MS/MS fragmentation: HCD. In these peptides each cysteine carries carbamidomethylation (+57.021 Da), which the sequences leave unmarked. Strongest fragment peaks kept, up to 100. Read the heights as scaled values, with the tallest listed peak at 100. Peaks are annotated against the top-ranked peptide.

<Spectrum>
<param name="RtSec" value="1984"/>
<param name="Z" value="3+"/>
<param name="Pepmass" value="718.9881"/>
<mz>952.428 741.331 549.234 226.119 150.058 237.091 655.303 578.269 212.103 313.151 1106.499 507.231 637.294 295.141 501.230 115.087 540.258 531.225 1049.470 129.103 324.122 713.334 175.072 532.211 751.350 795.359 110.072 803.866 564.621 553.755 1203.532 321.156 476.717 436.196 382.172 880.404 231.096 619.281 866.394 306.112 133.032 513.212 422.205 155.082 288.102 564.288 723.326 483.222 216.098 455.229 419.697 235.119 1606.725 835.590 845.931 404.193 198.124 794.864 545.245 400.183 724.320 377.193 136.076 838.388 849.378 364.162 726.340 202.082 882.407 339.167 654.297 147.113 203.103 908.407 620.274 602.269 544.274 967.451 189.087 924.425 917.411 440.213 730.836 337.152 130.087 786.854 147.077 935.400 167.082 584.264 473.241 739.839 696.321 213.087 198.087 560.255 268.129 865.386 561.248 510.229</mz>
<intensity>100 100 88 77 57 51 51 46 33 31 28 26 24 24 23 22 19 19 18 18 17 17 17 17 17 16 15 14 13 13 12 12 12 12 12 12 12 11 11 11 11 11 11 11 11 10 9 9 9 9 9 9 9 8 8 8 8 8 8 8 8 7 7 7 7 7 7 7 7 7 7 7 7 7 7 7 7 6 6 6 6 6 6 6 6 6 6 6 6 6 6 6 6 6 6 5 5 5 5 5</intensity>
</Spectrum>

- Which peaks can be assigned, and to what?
  y1 +M = 150.058, y2 +S = 237.091, y3 +S = 324.122, y5 +PQ = 549.234, b2 +SN = 202.082, b4 +PH = 436.196, b5 +A = 507.231, b6 +A = 578.269, b7 +Y = 741.331, b8 +P = 838.388, b8 2+ = 419.697, b9 +N = 952.428, b9 2+ = 476.717, b11 +PG = 1106.499, b11 2+ = 553.755, b14 2+ +PST = 696.321, b15 2+ +S = 739.839, b16 +Q = 1606.725, b16 2+ = 803.866, y3-H2O = 306.112, y5-H2O = 531.225, y5-NH3 = 532.211, b6-H2O = 560.255, b7-H2O = 723.326, b9-NH3 = 935.400, b11-NH3 2+ = 545.245, b15-H2O 2+ = 730.836, b16-H2O 2+ = 794.864, b16-NH3 2+ = 795.359, a7 = 713.334, int(SS-CO) = 147.077, int(PG) = 155.082, int(SS) = 175.072, int(ST) = 189.087, int(SQ-H2O) = 198.087, int(QP-CO) = 198.124, int(NP) = 212.103, int(SQ) = 216.098, int(QP) = 226.119, int(PH) = 235.119, int(SQP-H2O) = 295.141, int(SQP) = 313.151, int(PGPS) = 339.167, int(PHAA) = 377.193, int(PQSS) = 400.183, int(PGPST) = 440.213, int(PSTSQ) = 501.230, int(PHAAY) = 540.258, immonium H = 110.072, immonium Y = 136.076

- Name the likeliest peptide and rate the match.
  SNPHAAYPNPGPSTSQPQSSM (0.99)

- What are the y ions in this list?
  y1, y2, y3 and y5.

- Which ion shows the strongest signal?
  The identity of the m/z 952.428 peak is b9: the first 9 residues (SNPHAAYPN), charge 1+.